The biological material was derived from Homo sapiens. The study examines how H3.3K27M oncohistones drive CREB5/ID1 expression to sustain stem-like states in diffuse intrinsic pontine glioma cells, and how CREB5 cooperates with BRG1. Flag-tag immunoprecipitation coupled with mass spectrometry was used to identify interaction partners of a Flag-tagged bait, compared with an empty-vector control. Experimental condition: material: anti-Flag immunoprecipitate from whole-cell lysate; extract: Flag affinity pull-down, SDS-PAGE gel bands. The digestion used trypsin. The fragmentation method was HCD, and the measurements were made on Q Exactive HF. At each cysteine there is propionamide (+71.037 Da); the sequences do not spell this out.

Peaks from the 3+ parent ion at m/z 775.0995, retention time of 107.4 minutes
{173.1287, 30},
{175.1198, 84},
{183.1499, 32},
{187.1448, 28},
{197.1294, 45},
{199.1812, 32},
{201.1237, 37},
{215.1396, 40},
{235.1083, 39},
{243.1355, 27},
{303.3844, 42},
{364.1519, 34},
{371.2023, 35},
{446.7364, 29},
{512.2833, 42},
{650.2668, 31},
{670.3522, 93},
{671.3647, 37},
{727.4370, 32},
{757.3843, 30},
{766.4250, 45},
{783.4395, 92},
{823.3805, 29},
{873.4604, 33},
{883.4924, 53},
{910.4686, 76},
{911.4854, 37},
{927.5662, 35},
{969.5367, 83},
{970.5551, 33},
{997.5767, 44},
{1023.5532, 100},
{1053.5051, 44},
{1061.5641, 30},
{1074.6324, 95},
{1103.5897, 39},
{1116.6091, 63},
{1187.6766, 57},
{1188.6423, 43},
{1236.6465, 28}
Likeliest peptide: TPMPPISSVLLAFSVLGELHSK
Match confidence: good, 90%
Mods: none; Formula: C107H175N25O30S; Monoisotopic mass: 2322.2657 Da; Mass error: +4.7 ppm; From protein: Centromere/kinetochore protein zw10 homolog (ZW10, O43264); Taxon: Homo sapiens; Observed mass: 2322.277 Da; Order not fixed by the main ion series: T1-M3, P4-V9, L11-A12, S14-V15, G17-L19, H20-K22
Assigned peaks:
  371.2023 y3
  670.3522 y6
  783.4395 y7
  910.4686 b9
  969.5367 y9
  997.5767 y19²⁺
  1023.5532 b10
  1116.6091 y10